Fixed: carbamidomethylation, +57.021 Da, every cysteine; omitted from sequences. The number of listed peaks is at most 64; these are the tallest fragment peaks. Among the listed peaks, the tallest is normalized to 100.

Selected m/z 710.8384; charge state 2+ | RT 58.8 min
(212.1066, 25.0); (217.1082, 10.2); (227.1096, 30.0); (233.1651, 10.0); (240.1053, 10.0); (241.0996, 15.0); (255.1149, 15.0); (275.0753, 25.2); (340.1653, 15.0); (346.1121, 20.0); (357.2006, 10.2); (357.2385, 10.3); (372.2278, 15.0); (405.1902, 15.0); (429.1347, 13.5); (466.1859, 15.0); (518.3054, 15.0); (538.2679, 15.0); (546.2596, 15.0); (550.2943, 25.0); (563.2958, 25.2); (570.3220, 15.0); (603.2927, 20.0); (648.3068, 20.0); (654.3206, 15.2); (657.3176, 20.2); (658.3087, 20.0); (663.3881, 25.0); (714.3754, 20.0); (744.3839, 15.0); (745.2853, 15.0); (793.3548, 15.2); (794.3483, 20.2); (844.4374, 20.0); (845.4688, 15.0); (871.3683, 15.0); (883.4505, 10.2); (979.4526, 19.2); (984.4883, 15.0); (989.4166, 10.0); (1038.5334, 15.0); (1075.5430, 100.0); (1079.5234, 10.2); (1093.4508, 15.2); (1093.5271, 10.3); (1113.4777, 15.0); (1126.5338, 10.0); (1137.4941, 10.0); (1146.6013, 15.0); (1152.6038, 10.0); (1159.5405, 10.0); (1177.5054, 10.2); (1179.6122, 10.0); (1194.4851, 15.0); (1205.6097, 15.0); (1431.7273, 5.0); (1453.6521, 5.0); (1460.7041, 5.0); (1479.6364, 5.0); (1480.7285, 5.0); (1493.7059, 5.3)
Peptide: GGCAPEWIAFQGK (fairly confident)
Mass error: +1.2 ppm | Matched intensity: 25% | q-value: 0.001
What each peak is:
(212.1066, 25.0) (?); (217.1082, 10.2) (?); (227.1096, 30.0) (?); (233.1651, 10.0) (?); (240.1053, 10.0) (?); (241.0996, 15.0) (?); (255.1149, 15.0) (?); (275.0753, 25.2) (b(3)+); (340.1653, 15.0) (?); (346.1121, 20.0) (b(4)+); (357.2006, 10.2) (?); (357.2385, 10.3) (?); (372.2278, 15.0) (?); (405.1902, 15.0) (?); (429.1347, 13.5) (?); (466.1859, 15.0) (?); (518.3054, 15.0) (?); (538.2679, 15.0) (y(9)++); (546.2596, 15.0) (?); (550.2943, 25.0) (y(5)+); (563.2958, 25.2) (?); (570.3220, 15.0) (?); (603.2927, 20.0) (?); (648.3068, 20.0) (?); (654.3206, 15.2) (?); (657.3176, 20.2) (?); (658.3087, 20.0) (?); (663.3881, 25.0) (y(6)+); (714.3754, 20.0) (?); (744.3839, 15.0) (?); (745.2853, 15.0) (?); (793.3548, 15.2) (?); (794.3483, 20.2) (?); (844.4374, 20.0) (?); (845.4688, 15.0) (?); (871.3683, 15.0) (b(8)+); (883.4505, 10.2) (?); (979.4526, 19.2) (?); (984.4883, 15.0) (?); (989.4166, 10.0) (?); (1038.5334, 15.0) (?); (1075.5430, 100.0) (y(9)+); (1079.5234, 10.2) (?); (1093.4508, 15.2) (?); (1093.5271, 10.3) (?); (1113.4777, 15.0) (?); (1126.5338, 10.0) (?); (1137.4941, 10.0) (?); (1146.6013, 15.0) (y(10)+); (1152.6038, 10.0) (?); (1159.5405, 10.0) (?); (1177.5054, 10.2) (?); (1179.6122, 10.0) (?); (1194.4851, 15.0) (?); (1205.6097, 15.0) (?); (1431.7273, 5.0) (?); (1453.6521, 5.0) (?); (1460.7041, 5.0) (?); (1479.6364, 5.0) (?); (1480.7285, 5.0) (?); (1493.7059, 5.3) (?)

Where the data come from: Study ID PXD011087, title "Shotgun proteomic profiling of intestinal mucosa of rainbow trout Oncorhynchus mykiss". Sampled organism(s): Oncorhynchus mykiss. Proteolysis: trypsin. The peptides were measured on TripleTOF 5600.